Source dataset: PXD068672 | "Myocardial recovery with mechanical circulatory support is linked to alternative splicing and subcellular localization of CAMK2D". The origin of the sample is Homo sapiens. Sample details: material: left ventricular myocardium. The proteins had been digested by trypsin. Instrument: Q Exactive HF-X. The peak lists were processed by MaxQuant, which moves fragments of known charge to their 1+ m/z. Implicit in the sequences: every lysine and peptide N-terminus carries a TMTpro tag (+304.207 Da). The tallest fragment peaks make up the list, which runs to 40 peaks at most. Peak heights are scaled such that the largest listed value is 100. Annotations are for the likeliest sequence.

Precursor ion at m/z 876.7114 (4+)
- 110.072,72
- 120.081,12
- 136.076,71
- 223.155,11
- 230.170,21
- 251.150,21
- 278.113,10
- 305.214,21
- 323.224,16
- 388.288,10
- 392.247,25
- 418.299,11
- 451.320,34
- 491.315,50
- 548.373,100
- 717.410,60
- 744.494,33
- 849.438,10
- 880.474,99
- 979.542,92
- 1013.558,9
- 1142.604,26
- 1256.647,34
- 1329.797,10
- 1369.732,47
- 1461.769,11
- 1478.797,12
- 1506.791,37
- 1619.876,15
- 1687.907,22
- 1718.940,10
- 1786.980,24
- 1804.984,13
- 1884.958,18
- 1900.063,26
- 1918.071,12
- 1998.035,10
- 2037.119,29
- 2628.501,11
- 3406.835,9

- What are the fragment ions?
  451.320 -> y1; 548.373 -> y2; 744.494 -> y4; 1884.958 -> y14; 1998.035 -> y15; 392.247 -> b1; 491.315 -> b2; 717.410 -> b4; 880.474 -> b5; 979.542 -> b6; 1142.604 -> b7; 1256.647 -> b8; 1369.732 -> b9; 1506.791 -> b10; 1619.876 -> b11; 1718.940 -> b12; 1329.797 -> y10-H3PO4; 1687.907 -> y13-H3PO4; 1786.980 -> y14-H3PO4; 1900.063 -> y15-H3PO4; 2037.119 -> y16-H3PO4; 1478.797 -> a10; 223.155 -> int. LH-CO; 251.150 -> int. LH; 278.113 -> int. YN; 110.072 -> imm H; 120.081 -> imm F; 136.076 -> imm Y; 305.214 -> intact tag

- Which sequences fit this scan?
  1. SVPEYVYNLHLVENDFVGGRS(ph)PVPK [99%]

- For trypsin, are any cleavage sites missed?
  1: after R20.